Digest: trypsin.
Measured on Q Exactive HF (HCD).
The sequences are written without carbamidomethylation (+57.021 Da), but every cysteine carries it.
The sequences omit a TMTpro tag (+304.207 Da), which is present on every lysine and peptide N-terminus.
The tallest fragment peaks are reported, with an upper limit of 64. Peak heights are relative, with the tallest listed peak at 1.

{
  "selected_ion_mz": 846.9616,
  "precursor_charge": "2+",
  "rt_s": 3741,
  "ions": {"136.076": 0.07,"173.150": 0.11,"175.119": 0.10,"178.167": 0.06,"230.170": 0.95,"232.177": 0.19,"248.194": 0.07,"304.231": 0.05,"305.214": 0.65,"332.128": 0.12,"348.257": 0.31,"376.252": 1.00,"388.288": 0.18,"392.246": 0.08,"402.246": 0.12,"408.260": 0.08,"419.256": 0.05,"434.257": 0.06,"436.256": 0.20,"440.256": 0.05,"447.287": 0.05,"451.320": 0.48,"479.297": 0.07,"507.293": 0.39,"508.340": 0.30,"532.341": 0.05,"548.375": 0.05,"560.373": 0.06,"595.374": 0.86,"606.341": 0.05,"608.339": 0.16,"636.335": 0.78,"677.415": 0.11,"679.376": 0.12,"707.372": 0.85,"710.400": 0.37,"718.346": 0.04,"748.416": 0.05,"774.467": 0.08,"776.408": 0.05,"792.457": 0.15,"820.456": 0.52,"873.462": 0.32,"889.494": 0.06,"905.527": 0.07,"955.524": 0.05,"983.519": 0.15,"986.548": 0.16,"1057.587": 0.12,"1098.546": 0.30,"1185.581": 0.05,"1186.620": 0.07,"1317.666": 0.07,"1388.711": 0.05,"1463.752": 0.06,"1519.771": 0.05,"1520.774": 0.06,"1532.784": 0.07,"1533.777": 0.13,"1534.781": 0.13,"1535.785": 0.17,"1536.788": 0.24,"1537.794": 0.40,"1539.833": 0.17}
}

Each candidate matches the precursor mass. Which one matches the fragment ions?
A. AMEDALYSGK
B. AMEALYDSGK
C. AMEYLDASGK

It's B: AMEALYDSGK. Matched fragment ions of the b and y series: 12 for A, 17 for B and 11 for C.

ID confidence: 0.99
Assignments:
136.076,Imm-Y
305.214,cleaved tag
332.128,internal MEA
348.257,a1
376.252,b1
451.320,y1
479.297,a2
507.293,b2
508.340,y2
595.374,y3
608.339,a3
636.335,b3
679.376,a4
707.372,b4
710.400,y4
792.457,a5
820.456,b5
873.462,y5
955.524,a6
983.519,b6
986.548,y6
1057.587,y7
1098.546,b7
1185.581,b8
1186.620,y8
1317.666,y9